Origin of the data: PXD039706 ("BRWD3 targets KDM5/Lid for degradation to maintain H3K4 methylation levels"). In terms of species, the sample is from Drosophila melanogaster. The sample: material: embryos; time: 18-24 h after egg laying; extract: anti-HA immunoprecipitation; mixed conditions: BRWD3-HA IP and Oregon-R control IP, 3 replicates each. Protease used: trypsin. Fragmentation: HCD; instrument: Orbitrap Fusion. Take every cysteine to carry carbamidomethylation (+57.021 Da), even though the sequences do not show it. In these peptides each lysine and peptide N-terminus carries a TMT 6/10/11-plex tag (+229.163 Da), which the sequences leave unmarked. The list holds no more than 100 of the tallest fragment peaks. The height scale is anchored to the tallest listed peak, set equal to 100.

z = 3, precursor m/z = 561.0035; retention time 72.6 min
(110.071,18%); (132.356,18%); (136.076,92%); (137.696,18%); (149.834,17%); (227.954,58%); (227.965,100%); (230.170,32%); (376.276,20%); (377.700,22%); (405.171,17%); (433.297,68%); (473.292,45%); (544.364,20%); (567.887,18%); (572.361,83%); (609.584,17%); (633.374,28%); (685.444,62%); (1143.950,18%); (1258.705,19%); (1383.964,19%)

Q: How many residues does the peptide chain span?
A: Residues: 12.

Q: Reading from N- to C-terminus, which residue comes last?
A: It is lysine (K).

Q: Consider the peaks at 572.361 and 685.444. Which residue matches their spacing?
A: It works out to 113.083, which fits leucine or isoleucine (L/I) (residue mass 113.084).

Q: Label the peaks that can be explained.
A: 136.076 (immonium Y) | 572.361 (b4+) | 433.297 (y2+) | 685.444 (b5+) | 473.292 (b3+) | 230.170 (cleaved tag) | 633.374 (y4+) | 376.276 (y1+) | 544.364 (a4+)

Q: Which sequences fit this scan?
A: GSVVIYSLAEGK
How sure: secure